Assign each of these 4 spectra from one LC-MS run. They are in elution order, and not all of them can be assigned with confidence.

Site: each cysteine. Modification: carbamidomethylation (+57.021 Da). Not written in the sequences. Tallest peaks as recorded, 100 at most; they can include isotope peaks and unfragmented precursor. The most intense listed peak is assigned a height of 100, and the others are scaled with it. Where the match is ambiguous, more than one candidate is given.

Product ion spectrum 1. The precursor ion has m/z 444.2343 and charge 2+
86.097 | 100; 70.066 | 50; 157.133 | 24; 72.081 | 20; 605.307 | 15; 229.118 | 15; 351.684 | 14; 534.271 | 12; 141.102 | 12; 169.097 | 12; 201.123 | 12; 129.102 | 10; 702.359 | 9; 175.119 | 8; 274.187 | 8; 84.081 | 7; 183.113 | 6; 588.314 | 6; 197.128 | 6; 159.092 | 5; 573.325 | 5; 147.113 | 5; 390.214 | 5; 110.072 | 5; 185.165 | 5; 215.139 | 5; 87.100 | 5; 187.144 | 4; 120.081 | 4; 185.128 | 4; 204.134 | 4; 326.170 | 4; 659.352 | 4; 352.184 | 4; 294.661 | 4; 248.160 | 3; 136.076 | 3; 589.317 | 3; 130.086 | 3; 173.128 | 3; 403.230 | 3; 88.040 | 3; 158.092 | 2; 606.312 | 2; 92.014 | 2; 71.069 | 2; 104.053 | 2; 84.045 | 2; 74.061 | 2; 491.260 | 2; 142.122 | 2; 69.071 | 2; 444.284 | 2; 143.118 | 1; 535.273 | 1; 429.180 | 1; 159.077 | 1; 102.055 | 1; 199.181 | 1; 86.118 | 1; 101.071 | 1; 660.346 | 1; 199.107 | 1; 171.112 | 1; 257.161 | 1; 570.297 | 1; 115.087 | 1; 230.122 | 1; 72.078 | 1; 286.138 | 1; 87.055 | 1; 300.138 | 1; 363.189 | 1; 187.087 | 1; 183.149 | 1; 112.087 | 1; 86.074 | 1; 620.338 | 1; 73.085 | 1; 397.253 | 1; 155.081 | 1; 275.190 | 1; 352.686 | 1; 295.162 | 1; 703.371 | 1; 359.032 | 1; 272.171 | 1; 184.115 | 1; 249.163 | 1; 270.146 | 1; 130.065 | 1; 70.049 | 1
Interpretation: no confident match

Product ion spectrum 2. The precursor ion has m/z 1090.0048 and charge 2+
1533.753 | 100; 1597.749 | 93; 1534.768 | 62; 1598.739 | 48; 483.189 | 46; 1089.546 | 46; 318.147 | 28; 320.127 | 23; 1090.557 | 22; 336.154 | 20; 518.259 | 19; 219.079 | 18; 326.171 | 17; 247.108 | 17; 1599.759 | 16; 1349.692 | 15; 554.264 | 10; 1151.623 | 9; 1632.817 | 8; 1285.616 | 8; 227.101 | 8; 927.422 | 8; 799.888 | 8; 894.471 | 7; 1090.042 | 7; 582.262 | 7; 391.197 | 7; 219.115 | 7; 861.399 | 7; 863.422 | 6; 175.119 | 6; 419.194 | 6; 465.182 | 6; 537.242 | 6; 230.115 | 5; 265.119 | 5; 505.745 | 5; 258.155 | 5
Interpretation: no peptide assigned

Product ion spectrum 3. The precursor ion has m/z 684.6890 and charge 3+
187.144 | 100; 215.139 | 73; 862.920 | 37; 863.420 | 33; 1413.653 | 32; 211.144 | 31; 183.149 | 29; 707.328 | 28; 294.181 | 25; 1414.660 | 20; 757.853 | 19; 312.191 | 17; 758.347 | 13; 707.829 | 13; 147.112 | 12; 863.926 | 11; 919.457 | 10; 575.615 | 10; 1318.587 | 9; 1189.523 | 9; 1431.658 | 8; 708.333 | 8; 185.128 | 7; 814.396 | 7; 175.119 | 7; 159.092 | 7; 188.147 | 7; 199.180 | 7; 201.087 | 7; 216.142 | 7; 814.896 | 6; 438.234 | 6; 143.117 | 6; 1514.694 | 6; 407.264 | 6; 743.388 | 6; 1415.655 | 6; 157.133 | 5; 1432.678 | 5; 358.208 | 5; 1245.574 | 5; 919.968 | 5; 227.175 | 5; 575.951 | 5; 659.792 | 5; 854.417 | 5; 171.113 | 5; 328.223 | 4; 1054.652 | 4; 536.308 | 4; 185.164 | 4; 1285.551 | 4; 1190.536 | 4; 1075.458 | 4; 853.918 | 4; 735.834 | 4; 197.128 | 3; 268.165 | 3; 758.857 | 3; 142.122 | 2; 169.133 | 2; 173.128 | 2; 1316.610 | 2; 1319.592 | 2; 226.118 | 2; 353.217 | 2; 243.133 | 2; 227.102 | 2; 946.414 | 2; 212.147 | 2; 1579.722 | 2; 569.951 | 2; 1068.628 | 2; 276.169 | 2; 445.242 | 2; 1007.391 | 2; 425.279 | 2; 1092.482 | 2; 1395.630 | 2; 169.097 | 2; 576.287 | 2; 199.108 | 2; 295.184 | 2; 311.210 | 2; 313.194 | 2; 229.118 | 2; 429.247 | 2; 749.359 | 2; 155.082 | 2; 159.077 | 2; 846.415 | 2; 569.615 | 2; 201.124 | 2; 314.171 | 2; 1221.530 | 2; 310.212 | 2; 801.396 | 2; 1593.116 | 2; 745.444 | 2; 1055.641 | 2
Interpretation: no peptide assigned

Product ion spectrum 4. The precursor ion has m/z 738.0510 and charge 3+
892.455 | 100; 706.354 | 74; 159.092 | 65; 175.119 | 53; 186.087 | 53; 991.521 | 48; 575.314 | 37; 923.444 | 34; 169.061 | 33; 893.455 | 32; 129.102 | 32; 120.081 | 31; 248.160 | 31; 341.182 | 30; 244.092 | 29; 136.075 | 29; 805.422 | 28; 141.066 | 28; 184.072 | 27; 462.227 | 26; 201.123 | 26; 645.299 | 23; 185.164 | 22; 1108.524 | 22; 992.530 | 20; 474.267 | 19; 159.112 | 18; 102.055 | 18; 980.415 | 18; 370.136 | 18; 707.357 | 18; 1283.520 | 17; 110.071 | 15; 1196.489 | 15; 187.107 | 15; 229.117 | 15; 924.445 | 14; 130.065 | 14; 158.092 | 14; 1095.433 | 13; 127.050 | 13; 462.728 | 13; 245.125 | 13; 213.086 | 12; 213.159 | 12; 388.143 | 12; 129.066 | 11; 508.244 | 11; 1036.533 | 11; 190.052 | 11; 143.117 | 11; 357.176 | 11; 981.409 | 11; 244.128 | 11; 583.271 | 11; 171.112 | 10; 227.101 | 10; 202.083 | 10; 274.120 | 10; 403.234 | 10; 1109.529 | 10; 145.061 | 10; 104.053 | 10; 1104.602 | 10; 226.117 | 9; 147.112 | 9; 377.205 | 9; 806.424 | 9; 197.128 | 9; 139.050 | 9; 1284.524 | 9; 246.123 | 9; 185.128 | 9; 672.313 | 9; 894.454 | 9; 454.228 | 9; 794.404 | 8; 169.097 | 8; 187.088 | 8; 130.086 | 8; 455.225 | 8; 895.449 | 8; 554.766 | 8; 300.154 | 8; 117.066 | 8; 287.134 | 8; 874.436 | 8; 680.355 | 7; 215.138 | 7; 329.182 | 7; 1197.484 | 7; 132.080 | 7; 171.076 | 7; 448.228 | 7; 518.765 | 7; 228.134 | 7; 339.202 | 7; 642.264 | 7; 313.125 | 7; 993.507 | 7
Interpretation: no confident match

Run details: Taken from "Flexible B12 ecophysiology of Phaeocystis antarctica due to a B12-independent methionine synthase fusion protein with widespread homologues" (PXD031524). The specimen is from Phaeocystis antarctica. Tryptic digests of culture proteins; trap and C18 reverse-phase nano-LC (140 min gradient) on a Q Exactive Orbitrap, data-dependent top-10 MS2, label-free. Proteins were proteolysed with trypsin. Spectra from Q Exactive.